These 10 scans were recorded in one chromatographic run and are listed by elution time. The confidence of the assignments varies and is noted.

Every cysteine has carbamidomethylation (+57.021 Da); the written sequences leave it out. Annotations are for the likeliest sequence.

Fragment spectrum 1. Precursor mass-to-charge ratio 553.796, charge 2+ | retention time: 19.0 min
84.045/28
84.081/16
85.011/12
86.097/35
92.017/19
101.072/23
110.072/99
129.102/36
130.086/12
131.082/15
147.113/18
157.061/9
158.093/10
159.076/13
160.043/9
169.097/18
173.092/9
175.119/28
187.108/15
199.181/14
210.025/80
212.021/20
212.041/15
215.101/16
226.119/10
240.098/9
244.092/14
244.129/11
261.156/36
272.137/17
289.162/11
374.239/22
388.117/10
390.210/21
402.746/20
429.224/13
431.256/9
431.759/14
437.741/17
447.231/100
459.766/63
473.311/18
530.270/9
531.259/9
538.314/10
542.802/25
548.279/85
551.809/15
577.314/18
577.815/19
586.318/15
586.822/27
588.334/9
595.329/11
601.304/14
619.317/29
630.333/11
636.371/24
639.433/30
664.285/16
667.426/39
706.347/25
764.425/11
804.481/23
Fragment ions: 147.113 -> y1 +K | 261.156 -> y2 +N | 374.239 -> y3 +L | 473.311 -> y4 +V | 636.371 -> y5 +Y | 764.425 -> y6 +Q | 215.101 -> b2 +VD | 129.102 -> y1-H2O | 130.086 -> y1-NH3 | 244.129 -> y2-NH3 | 187.108 -> a2 | 84.045 -> imm Q-NH3 | 84.081 -> imm K-NH3 | 86.097 -> imm L/I | 101.072 -> imm Q
Peptide: VDQQYVLNK
How sure: 0.90
Lower-ranked matches: none found

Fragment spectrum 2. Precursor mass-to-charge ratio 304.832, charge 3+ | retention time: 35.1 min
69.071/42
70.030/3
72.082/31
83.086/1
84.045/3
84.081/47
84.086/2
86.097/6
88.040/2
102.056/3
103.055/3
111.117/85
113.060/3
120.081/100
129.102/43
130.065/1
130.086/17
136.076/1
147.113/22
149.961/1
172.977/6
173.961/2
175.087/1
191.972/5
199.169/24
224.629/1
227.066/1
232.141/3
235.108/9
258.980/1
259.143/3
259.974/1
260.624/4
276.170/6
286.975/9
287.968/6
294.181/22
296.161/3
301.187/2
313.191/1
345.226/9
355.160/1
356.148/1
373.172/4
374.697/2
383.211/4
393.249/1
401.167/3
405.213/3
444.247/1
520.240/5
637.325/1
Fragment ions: 147.113 -> y1 +K | 294.181 -> y2 +F | 393.249 -> y3 +V | 637.325 -> y5 +ED | 383.211 -> y6++ +K | 276.170 -> b2 +FK | 405.213 -> b3 +E | 520.240 -> b4 +D | 260.624 -> b4++ | 129.102 -> y1-H2O | 130.086 -> y1-NH3 | 374.697 -> y6-NH3++ | 259.143 -> b2-NH3 | 355.160 -> internal KED-H2O | 373.172 -> internal KED | 72.082 -> imm V | 84.045 -> imm E-H2O | 84.081 -> imm K-NH3 | 88.040 -> imm D | 102.056 -> imm E | 120.081 -> imm F
Peptide: FKEDVFK
How sure: 0.99
Lower-ranked matches: none found

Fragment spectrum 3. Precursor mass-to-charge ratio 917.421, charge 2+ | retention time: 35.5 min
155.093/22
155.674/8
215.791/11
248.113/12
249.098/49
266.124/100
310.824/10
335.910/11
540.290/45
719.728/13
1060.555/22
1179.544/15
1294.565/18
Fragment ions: 540.290 -> y4 | 266.124 -> b2 +HQ | 1179.544 -> b9 | 1294.565 -> b10 +D | 248.113 -> b2-H2O | 249.098 -> b2-NH3
Peptide: HQTQCYTFLDHQQK
How sure: 0.60
Lower-ranked matches: anything else 0.40

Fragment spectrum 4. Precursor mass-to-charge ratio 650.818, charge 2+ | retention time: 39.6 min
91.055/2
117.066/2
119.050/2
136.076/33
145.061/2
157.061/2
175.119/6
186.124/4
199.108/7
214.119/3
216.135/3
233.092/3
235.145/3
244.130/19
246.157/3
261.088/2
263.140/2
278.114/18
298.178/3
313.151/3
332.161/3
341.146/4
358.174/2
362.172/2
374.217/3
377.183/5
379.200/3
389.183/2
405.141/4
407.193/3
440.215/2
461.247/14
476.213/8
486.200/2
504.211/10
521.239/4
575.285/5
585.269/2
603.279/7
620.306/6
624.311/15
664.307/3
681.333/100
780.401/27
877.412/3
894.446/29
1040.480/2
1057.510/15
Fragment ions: 175.119 -> y1 +R | 246.157 -> y2 +A | 374.217 -> y3 +Q | 461.247 -> y4 +S | 624.311 -> y5 +Y | 681.333 -> y6 +G | 780.401 -> y7 +V | 894.446 -> y8 +N | 1057.510 -> y9 +Y | 145.061 -> b2 +SG | 244.130 -> b3 +V | 407.193 -> b4 +Y | 521.239 -> b5 +N | 620.306 -> b6 +V | 664.307 -> y6-NH3 | 332.161 -> y6-H2O++ | 877.412 -> y8-NH3 | 1040.480 -> y9-NH3 | 389.183 -> b4-H2O | 504.211 -> b5-NH3 | 603.279 -> b6-NH3 | 117.066 -> a2 | 216.135 -> a3 | 379.200 -> a4 | 186.124 -> internal NV-CO | 214.119 -> internal NV | 235.145 -> internal VY-CO | 263.140 -> internal VY | 278.114 -> internal YN | 377.183 -> internal VYN | 136.076 -> imm Y
Peptide: SGVYNVGYSQAR
How sure: 0.99
Lower-ranked matches: none found

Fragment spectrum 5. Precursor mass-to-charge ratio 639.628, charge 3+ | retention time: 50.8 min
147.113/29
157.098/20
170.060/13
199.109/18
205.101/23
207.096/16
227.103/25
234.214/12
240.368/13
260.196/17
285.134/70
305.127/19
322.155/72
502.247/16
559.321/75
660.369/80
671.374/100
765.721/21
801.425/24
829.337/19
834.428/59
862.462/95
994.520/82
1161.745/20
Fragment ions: 147.113 -> y1 +K | 260.196 -> y2 +L | 559.321 -> y6 | 660.369 -> y7 +T | 862.462 -> y9 +TT
Peptide: IGM[+15.9949]M[+15.9949]GYGSPETTTGGNALK
How sure: 0.90
Lower-ranked matches: none found

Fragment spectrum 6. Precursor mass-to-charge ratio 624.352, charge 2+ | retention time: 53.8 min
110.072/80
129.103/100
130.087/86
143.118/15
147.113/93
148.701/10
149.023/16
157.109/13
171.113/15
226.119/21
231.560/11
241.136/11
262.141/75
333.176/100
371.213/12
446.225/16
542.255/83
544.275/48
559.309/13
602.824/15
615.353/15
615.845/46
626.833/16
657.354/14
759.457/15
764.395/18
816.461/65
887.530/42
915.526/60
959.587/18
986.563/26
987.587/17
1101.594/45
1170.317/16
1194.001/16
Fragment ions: 147.113 -> y1 +K | 262.141 -> y2 +D | 333.176 -> y3 +A | 816.461 -> b8 | 915.526 -> b9 +V | 986.563 -> b10 +A | 1101.594 -> b11 +D | 129.103 -> y1-H2O | 130.087 -> y1-NH3 | 371.213 -> b7-H2O++ | 887.530 -> a9 | 615.353 -> precursor-H2O++ | 615.845 -> precursor-NH3++ | 143.118 -> internal VA-CO | 171.113 -> internal VA
Peptide: RITISTSGVADK
How sure: 0.90
Lower-ranked matches: none found

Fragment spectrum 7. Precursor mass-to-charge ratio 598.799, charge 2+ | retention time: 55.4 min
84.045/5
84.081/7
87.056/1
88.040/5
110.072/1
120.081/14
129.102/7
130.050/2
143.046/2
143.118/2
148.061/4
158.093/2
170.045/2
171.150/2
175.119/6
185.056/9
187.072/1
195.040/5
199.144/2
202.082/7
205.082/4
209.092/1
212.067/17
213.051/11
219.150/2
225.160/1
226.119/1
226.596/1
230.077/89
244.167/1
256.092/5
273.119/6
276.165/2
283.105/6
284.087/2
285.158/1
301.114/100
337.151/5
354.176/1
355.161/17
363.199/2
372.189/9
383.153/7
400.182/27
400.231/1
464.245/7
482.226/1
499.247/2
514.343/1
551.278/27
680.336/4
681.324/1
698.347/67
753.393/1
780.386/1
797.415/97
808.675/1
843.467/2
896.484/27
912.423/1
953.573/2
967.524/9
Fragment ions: 175.119 -> y1 +R | 276.165 -> y2 +T | 363.199 -> y3 +S | 464.245 -> y4 +T | 551.278 -> y5 +S | 698.347 -> y6 +F | 797.415 -> y7 +V | 896.484 -> y8 +V | 967.524 -> y9 +A | 230.077 -> b2 +DN | 301.114 -> b3 +A | 400.182 -> b4 +V | 499.247 -> b5 +V | 158.093 -> y1-NH3 | 680.336 -> y6-H2O | 681.324 -> y6-NH3 | 780.386 -> y7-NH3 | 212.067 -> b2-H2O | 213.051 -> b2-NH3 | 283.105 -> b3-H2O | 284.087 -> b3-NH3 | 383.153 -> b4-NH3 | 482.226 -> b5-NH3 | 88.040 -> a1 | 202.082 -> a2 | 273.119 -> a3 | 372.189 -> a4 | 171.150 -> internal VV-CO | 199.144 -> internal VV | 285.158 -> internal NAV | 87.056 -> imm N | 120.081 -> imm F
Peptide: DNAVVFSTSTR
How sure: 0.99
Lower-ranked matches: none found

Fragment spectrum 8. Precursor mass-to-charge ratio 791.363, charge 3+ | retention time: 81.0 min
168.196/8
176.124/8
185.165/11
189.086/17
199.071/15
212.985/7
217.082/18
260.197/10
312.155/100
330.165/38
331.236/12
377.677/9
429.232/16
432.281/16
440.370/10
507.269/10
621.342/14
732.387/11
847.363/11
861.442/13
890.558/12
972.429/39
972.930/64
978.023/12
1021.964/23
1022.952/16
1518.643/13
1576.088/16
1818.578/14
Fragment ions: 260.197 -> y2 +LK | 331.236 -> y3 +A | 432.281 -> y4 +T | 861.442 -> y7 +EHY | 847.363 -> y14++ | 972.429 -> y16++ +YS | 1021.964 -> y17++ +V | 217.082 -> b2 +DT | 330.165 -> b3 +I | 429.232 -> b4 +V | 199.071 -> b2-H2O | 312.155 -> b3-H2O | 189.086 -> a2 | 972.930 -> y16++ 13C
Peptide: DTIVYSACEDKNDEHYTALK
How sure: 0.90
Lower-ranked matches: none found

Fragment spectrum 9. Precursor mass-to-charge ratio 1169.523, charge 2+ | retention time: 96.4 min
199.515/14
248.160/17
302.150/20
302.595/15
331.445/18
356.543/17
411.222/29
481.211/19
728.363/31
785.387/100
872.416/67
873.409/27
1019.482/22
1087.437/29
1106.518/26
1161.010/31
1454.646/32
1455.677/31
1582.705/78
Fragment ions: 248.160 -> y2 +TK | 411.222 -> y3 +Y | 728.363 -> y6 +PGY | 785.387 -> y7 +G | 872.416 -> y8 +S | 1019.482 -> y9 +F | 1106.518 -> y10 +S | 1454.646 -> y13 +GYQ | 1582.705 -> y14 +Q | 1087.437 -> b11-NH3 | 1161.010 -> precursor-NH3++ | 481.211 -> internal PGYY
Peptide: APNGSNSQQGYQSFSGPGYYTK
How sure: 0.90
Lower-ranked matches: none found

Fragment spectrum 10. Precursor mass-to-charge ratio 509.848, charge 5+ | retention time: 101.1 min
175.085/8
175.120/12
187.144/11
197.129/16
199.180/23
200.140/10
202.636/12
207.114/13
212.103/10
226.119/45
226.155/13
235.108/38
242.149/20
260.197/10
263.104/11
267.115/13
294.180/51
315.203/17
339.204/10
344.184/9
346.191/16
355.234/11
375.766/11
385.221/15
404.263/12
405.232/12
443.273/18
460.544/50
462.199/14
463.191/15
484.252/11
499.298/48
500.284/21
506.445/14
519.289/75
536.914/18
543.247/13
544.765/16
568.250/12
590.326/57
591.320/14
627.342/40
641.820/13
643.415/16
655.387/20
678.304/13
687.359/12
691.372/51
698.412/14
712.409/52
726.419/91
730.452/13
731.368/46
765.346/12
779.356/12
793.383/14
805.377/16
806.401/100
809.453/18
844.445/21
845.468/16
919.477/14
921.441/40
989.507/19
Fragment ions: 404.263 -> y3 +RTK | 202.636 -> y3++ | 519.289 -> y4 +D | 590.326 -> y5 +A | 691.372 -> y6 +T | 346.191 -> y6++ | 806.401 -> y7 +D | 919.477 -> y8 +I | 641.820 -> y11++ +DFT | 226.119 -> b2 +PQ | 339.204 -> b3 +I | 506.445 -> precursor-NH3^5
Peptide: PQIQSSHSNHFDFTIDTADRTK
How sure: 0.90
Lower-ranked matches: none found

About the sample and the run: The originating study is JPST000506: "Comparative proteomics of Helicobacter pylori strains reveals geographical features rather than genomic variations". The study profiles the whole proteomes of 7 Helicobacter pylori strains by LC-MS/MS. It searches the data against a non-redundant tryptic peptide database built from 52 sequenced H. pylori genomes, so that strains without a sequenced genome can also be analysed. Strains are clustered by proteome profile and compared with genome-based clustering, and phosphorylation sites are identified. The sample: organism: Helicobacter pylori. The sample was digested using trypsin.